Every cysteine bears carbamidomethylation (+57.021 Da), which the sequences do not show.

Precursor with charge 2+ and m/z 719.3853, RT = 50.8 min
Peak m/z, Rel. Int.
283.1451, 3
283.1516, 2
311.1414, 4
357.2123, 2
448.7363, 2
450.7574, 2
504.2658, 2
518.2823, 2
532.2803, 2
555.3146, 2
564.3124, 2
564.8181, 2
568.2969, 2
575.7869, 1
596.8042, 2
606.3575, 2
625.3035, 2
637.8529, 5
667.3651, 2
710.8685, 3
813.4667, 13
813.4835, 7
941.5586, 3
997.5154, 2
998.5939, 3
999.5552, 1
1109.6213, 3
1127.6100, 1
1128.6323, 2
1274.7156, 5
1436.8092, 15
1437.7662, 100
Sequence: YFEGKPVIEEVK
Conf.: 0.99
Other possibilities: n/a
Precursor error: +0.6 ppm; Bond coverage: 8 of 11; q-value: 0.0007
What each peak is:
- 504.2658: y4
- 813.4667: y7
- 941.5586: y8
- 998.5939: y9
- 1127.6100: y10
- 564.3124: y10²⁺
- 1274.7156: y11
- 637.8529: y11²⁺
- 311.1414: b2
- 625.3035: b5
- 532.2803: b9²⁺
- 596.8042: b10²⁺
- 357.2123: y3-H2O
- 1109.6213: y10-H2O
- 555.3146: y10-H2O²⁺
- 283.1451: a2
- 710.8685: parent-NH3²⁺
- 1437.7662: parent
- 568.2969: internal PVIEE
- 667.3651: internal PVIEEV
- 564.8181: y10²⁺ M+1

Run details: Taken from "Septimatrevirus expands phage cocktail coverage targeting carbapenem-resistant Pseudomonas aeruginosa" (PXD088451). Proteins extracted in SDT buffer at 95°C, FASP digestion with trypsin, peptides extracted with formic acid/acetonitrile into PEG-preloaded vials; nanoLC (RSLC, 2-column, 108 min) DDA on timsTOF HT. The protease here was trypsin. MS instrument: timsTOF HT.